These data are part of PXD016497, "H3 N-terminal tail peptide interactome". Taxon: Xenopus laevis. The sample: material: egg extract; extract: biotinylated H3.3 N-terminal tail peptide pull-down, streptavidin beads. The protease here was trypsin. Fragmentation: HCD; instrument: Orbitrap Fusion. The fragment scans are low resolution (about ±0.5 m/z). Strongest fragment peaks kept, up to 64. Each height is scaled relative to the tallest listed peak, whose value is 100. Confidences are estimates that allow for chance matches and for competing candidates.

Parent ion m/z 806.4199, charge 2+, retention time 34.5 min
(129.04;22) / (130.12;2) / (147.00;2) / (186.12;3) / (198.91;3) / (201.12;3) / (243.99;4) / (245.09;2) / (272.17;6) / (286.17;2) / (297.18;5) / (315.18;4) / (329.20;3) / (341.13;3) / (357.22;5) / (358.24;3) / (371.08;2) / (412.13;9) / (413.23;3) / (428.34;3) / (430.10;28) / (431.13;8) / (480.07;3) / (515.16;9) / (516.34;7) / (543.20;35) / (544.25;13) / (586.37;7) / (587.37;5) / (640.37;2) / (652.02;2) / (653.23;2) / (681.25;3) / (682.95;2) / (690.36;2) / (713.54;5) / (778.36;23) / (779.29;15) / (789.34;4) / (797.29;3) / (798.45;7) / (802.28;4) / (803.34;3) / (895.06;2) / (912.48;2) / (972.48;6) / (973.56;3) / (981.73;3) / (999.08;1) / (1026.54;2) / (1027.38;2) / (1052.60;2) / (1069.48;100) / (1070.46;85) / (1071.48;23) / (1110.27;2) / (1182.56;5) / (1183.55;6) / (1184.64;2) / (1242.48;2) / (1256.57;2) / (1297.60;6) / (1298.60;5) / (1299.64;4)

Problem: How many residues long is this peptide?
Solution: A total of 15 residues.

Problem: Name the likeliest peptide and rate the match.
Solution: GEKDIPGLTDNTVPR
Reliability: secure

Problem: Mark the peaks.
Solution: 1069.48 is y10, 1070.46 is y10 isotope, 543.20 is b5, 430.10 is b4, 778.36 is y14²⁺, 544.25 is b5 isotope, 515.16 is a5, 412.13 is b4-H2O, 431.13 is b4 isotope, 586.37 is y5, 972.48 is y9, 1297.60 is y12, 272.17 is y2, 1298.60 is y12 isotope, 297.18 is b3-H2O, 1182.56 is y11, 713.54 is y13²⁺, 315.18 is b3, 802.28 is y7, 973.56 is y9 isotope, 371.08 is y3, 1026.54 is b10

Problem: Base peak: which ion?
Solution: m/z 1069.48 is identified as y10, representing the last 10 residues (PGLTDNTVPR), charge 1+.